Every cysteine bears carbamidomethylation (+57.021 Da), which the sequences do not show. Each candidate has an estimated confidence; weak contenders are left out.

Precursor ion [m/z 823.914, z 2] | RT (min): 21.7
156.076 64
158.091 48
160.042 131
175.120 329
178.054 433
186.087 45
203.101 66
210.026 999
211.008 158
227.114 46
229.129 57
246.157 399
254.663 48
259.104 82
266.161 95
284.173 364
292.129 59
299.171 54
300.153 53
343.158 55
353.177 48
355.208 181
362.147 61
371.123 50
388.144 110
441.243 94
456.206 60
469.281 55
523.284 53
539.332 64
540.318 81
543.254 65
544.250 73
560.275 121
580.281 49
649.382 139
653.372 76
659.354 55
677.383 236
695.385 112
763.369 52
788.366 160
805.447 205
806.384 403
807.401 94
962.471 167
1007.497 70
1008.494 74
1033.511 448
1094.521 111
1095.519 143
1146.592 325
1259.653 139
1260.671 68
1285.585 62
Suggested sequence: SNGELLACEQIKER
Confidence: probable, 90%
Elemental formula: C67H115N21O25S
Monoisotopic mass: 1645.8094 Da
Explained intensity: 20%
Bonds covered: 6 of 13
Precursor neutral mass: 1645.813 Da
Explained peaks:
m/z 1033.511: y8
m/z 175.120: y1
m/z 1146.592: y9
m/z 962.471: y7
m/z 388.144: b4
m/z 259.104: b3
m/z 300.153: internal-GEL
m/z 371.123: b4-NH3
m/z 158.091: y1-NH3

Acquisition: Sample conditions: organism: Plasmodium falciparum; strain: NF54; extract: streptavidin pull-down of biotinylated proteins; method: nanoLC-MS/MS Orbitrap Exploris 480 DDA positive mode. The proteins underwent trypsin digestion. Note that fragmentation was by HCD.